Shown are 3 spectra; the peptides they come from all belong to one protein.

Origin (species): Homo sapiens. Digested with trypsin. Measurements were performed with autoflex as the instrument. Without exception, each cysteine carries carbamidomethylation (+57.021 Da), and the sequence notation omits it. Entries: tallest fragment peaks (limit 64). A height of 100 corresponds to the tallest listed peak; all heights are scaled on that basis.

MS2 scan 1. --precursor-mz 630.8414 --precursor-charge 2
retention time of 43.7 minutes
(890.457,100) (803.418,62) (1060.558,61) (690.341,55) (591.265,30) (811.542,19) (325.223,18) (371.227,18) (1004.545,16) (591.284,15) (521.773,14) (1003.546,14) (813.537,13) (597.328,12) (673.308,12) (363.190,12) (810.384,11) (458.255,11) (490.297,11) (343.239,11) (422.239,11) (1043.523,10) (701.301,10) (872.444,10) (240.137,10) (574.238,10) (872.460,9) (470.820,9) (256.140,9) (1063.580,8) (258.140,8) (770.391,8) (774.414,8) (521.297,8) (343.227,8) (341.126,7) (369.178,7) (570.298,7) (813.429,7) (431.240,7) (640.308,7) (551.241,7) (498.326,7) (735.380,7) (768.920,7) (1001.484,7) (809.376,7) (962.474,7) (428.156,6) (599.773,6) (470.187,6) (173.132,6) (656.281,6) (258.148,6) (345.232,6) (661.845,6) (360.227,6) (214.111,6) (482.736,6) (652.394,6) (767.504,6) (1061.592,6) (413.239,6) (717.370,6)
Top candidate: SLGLSLVNNESK
Estimated confidence: confident
Alternative assignments: none
What each peak is:
240.14,b3-H2O
258.15,b3
363.19,y3
371.23,b4
458.26,b5
521.77,y10-H2O²⁺
574.24,y5-NH3
591.27,y5
652.39,b7-H2O
673.31,y6-NH3
690.34,y6
803.42,y7
872.44,y8-H2O
890.46,y8
1003.55,y9
1004.55,y9+i
1043.52,y10-NH3
1060.56,y10

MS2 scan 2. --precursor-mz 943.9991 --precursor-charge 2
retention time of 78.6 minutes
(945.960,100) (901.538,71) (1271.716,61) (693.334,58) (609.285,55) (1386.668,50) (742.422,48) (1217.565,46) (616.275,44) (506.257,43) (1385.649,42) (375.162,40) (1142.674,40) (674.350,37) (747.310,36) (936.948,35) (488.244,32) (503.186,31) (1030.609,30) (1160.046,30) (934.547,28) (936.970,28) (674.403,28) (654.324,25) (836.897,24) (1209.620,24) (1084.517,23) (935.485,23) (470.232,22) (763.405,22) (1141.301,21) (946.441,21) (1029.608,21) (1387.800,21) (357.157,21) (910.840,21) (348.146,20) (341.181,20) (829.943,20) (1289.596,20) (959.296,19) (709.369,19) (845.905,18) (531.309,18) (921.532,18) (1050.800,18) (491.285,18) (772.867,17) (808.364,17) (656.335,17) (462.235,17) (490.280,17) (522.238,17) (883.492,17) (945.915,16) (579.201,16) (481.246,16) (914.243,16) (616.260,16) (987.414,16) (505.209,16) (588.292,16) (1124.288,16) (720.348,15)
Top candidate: LDCNIEIQNIAIELTK
Estimated confidence: confident
Alternative assignments: none
What each peak is:
490.28,y4
503.19,b4
616.28,b5
674.40,y6
829.94,y14²⁺
901.54,y8
935.49,p-NH3²⁺
1029.61,y9
1142.67,y10
1271.72,y11

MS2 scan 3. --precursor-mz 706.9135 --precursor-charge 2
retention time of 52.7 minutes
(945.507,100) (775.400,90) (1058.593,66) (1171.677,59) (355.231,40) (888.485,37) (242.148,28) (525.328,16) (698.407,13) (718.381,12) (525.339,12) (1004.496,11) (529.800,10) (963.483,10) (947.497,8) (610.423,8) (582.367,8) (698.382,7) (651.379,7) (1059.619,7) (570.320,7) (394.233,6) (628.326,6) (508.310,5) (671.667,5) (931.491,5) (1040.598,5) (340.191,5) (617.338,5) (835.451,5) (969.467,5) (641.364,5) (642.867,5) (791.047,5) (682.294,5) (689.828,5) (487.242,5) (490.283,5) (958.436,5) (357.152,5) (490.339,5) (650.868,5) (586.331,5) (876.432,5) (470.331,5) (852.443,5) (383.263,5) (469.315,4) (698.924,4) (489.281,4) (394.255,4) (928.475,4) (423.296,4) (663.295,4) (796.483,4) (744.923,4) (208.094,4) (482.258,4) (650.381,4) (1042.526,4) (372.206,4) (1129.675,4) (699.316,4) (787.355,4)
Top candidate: IQIIGLGTQVSQR
Estimated confidence: confident
Alternative assignments: none
What each peak is:
242.15,b2
355.23,b3
489.28,y4
508.31,b5-NH3
525.34,b5
529.80,y10²⁺
617.34,y5
641.36,y12-H2O²⁺
650.38,y12²⁺
698.41,p-NH3²⁺
718.38,y6
775.40,y7
796.48,b8
888.49,y8
928.48,y9-NH3
945.51,y9
1040.60,y10-H2O
1058.59,y10
1171.68,y11

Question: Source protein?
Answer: Intermembrane lipid transfer protein VPS13C (VPS13C, Q709C8).